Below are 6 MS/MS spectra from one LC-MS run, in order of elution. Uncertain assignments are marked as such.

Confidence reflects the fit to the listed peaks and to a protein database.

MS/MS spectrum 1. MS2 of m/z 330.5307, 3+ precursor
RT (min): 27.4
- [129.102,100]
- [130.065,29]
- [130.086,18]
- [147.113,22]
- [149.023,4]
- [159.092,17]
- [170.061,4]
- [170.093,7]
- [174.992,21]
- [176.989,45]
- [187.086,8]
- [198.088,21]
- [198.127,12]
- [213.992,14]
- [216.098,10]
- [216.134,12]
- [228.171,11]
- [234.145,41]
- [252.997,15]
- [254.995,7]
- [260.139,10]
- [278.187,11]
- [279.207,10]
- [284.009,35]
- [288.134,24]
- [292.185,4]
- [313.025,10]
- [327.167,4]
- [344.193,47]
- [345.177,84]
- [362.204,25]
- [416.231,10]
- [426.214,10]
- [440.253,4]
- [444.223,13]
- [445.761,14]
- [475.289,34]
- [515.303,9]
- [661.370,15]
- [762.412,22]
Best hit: VKTWLQSK
Chance of being right: 0.99
Mods: none | Bond coverage: 7 of 7
Fragment annotation: 147.113 -> y1, 234.145 -> y2, 362.204 -> y3, 475.289 -> y4, 661.370 -> y5, 762.412 -> y6, 445.761 -> y7²⁺, 228.171 -> b2, 515.303 -> b4, 129.102 -> y1-H2O, 130.086 -> y1-NH3, 216.134 -> y2-H2O, 344.193 -> y3-H2O, 345.177 -> y3-NH3, 198.088 -> int(QS-H2O), 216.098 -> int(QS), 260.139 -> int(TW-CO), 288.134 -> int(TW), 416.231 -> int(KTW), 159.092 -> W immonium

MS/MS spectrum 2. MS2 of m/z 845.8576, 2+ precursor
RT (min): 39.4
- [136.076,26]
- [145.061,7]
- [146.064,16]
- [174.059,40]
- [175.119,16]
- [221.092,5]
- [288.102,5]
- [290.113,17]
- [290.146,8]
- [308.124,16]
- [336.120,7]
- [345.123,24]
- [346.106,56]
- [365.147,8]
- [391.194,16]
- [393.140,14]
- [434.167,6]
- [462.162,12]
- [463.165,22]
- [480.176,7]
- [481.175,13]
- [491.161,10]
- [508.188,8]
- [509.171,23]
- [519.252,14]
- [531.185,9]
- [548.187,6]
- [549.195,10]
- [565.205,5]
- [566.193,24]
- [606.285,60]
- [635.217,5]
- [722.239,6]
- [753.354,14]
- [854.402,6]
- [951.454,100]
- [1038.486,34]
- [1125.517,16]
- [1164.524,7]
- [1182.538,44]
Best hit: [+43.0058]-MNGYGSSPTFSQTDR
Chance of being right: 0.99
Mods: carbamylation on the N-terminus | Bond coverage: 11 of 14
Fragment annotation: 175.119 -> y1, 290.146 -> y2, 391.194 -> y3, 519.252 -> y4, 606.285 -> y5, 753.354 -> y6, 854.402 -> y7, 951.454 -> y8, 1038.486 -> y9, 1125.517 -> y10, 1182.538 -> y11, 1164.524 -> y11-H2O, 548.187 -> b5-H2O, 145.061 -> int(GS), 221.092 -> int(GY), 290.113 -> int(YGS-H2O), 308.124 -> int(YGS), 365.147 -> int(GYGS), 136.076 -> Y immonium

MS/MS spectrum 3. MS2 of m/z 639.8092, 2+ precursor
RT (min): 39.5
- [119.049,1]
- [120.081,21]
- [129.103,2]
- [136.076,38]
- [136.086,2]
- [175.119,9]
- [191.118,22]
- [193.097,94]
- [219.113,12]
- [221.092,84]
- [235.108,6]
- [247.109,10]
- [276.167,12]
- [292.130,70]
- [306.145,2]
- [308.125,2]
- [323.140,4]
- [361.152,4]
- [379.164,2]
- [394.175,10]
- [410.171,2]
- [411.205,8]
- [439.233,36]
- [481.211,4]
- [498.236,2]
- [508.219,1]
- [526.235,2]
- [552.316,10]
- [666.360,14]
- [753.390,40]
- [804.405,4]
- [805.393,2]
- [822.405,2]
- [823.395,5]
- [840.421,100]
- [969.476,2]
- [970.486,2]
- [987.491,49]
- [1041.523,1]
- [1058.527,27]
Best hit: GYAFSSNIYTR
Chance of being right: 0.99
Mods: none | Bond coverage: 9 of 10
Fragment annotation: 175.119 -> y1, 276.167 -> y2, 439.233 -> y3, 552.316 -> y4, 666.360 -> y5, 753.390 -> y6, 840.421 -> y7, 987.491 -> y8, 1058.527 -> y9, 221.092 -> b2, 292.130 -> b3, 526.235 -> b5, 822.405 -> y7-H2O, 823.395 -> y7-NH3, 969.476 -> y8-H2O, 508.219 -> b5-H2O, 193.097 -> a2, 498.236 -> a5, 191.118 -> int(AF-CO), 219.113 -> int(AF), 235.108 -> int(YA), 306.145 -> int(AFS), 120.081 -> F immonium, 136.076 -> Y immonium, 970.486 -> y8-H2O 13C

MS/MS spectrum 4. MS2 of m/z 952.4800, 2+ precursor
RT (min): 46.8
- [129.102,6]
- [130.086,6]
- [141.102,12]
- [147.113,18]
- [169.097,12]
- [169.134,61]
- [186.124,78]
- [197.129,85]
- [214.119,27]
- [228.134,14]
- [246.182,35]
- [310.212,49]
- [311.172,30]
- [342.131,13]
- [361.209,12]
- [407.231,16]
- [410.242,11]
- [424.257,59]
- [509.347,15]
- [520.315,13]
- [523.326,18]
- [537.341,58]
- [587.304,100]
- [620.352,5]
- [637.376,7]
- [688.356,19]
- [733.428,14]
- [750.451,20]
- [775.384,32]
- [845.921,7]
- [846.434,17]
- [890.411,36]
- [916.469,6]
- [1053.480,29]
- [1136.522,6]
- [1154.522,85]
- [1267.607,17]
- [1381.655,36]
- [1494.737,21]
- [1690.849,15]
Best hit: NVPVINITYDSTPEDVK
Chance of being right: 0.90
Mods: none | Bond coverage: 14 of 16
Fragment annotation: 147.113 -> y1, 246.182 -> y2, 361.209 -> y3, 587.304 -> y5, 688.356 -> y6, 775.384 -> y7, 890.411 -> y8, 1053.480 -> y9, 1154.522 -> y10, 1267.607 -> y11, 1381.655 -> y12, 1494.737 -> y13, 1690.849 -> y15, 845.921 -> y15²⁺, 214.119 -> b2, 311.172 -> b3, 410.242 -> b4, 523.326 -> b5, 637.376 -> b6, 750.451 -> b7, 129.102 -> y1-H2O, 130.086 -> y1-NH3, 1136.522 -> y10-H2O, 733.428 -> b7-NH3, 186.124 -> a2, 169.134 -> int(VP-CO), 197.129 -> int(VP), 228.134 -> int(IN), 310.212 -> int(PVI), 342.131 -> int(PED), 424.257 -> int(PVIN), 537.341 -> int(PVINI)

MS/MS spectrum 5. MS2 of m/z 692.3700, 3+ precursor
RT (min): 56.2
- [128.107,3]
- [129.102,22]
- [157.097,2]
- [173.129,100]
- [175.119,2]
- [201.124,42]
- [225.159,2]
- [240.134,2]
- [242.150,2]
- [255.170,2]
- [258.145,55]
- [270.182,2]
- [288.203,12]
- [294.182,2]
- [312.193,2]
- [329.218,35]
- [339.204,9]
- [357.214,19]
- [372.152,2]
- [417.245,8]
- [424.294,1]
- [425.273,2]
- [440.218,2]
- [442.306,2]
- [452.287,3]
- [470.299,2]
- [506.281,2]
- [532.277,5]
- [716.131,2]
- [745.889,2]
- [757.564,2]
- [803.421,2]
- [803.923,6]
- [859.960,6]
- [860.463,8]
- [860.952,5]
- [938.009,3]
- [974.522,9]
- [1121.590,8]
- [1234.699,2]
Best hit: SLGVLN[+0.9840]GAQLFSLNKDELR
Chance of being right: 0.80
Lower-ranked matches: SLGVLNGAQ[+0.9840]LFSLNKDELR (prob. 0.10)
Fragment annotation (best match): 175.119 -> y1, 288.203 -> y2, 417.245 -> y3, 532.277 -> y4, 974.522 -> y8, 1121.590 -> y9, 1234.699 -> y10, 745.889 -> y13²⁺, 803.421 -> y14²⁺, 859.960 -> y15²⁺, 938.009 -> y17²⁺, 201.124 -> b2, 258.145 -> b3, 357.214 -> b4, 470.299 -> b5, 240.134 -> b3-H2O, 339.204 -> b4-H2O, 452.287 -> b5-H2O, 173.129 -> a2, 329.218 -> a4, 442.306 -> a5, 129.102 -> int(GV-CO), 157.097 -> int(GV), 242.150 -> int(QL), 270.182 -> int(LGV), 372.152 -> int(N[+0.9840]GAQ), 860.463 -> y15²⁺ 13C

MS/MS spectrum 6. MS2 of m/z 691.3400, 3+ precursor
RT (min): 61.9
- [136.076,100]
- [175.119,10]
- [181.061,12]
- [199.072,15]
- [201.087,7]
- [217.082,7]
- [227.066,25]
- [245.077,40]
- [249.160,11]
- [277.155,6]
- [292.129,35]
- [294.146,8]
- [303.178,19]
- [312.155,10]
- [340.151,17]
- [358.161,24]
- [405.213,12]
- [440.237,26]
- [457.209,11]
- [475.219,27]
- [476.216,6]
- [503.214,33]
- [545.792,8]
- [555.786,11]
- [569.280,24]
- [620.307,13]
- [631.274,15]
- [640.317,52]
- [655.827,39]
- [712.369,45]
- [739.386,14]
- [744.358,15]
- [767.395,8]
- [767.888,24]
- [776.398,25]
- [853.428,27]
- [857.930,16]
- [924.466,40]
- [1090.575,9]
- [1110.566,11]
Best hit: Q[+0.9840]DLYQLAESVANVAEHQR
Chance of being right: 0.99
Mods: deamidation on Q1 | Bond coverage: 15 of 17
Fragment annotation: 175.119 -> y1, 303.178 -> y2, 440.237 -> y3, 569.280 -> y4, 640.317 -> y5, 739.386 -> y6, 853.428 -> y7, 924.466 -> y8, 1110.566 -> y10, 555.786 -> y10²⁺, 620.307 -> y11²⁺, 655.827 -> y12²⁺, 712.369 -> y13²⁺, 776.398 -> y14²⁺, 857.930 -> y15²⁺, 245.077 -> b2, 358.161 -> b3, 767.395 -> y14-H2O²⁺, 767.888 -> y14-NH3²⁺, 227.066 -> b2-H2O, 340.151 -> b3-H2O, 503.214 -> b4-H2O, 631.274 -> b5-H2O, 744.358 -> b6-H2O, 217.082 -> a2, 201.087 -> int(AE), 249.160 -> int(LY-CO), 277.155 -> int(LY), 292.129 -> int(YQ), 405.213 -> int(LYQ), 136.076 -> Y immonium

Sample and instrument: This sample is of Homo sapiens origin. Dissociation method: HCD.